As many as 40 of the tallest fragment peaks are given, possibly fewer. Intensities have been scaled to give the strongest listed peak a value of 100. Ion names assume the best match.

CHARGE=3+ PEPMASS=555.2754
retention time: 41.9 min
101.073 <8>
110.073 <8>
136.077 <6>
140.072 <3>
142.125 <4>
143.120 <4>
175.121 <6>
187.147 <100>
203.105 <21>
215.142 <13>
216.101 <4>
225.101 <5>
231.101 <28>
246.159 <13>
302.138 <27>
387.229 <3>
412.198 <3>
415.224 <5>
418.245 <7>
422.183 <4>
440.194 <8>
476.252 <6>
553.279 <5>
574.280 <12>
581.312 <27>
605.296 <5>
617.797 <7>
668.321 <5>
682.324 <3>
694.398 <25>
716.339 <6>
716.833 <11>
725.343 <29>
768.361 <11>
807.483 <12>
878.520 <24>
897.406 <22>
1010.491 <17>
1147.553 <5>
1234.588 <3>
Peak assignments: {"imm(H)": 110.073, "imm(Y)": 136.077, "y1+": 175.121, "a2+": 187.147, "internal-ET-CO": 203.105, "b2+": 215.142, "internal-NT": 216.101, "internal-SH": 225.101, "internal-ET": 231.101, "y2+": 246.159, "internal-TEA": 302.138, "internal-NTSH": 440.194, "y4+": 476.252, "y9++": 574.280, "y5+": 605.296, "y10++": 617.797, "y11++": 668.321, "y12-H2O++": 716.339, "y12-NH3++": 716.833, "y12++": 725.343, "y6+": 768.361, "y7+": 897.406, "y8+": 1010.491, "y9+": 1147.553, "y10+": 1234.588}
Proposed sequence: TINTSHIEYETEAR [0.99]
Calculated mass: 1662.7849 Da
Mass error: +11.7 ppm
Explained intensity: 73%
Backbone bonds with an ion: 11 of 13
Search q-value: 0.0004
Cleavage: one end was not made by the enzyme

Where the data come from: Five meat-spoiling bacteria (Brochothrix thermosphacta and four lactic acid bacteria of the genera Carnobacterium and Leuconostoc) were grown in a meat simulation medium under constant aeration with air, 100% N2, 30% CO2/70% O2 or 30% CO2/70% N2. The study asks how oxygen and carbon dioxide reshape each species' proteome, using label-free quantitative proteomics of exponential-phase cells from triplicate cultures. Sample conditions: material: bacterial cells; medium: meat simulation medium; time: exponential growth phase. Proteins were cut into peptides with trypsin. Which instrument and fragmentation? Q Exactive HF-X and HCD.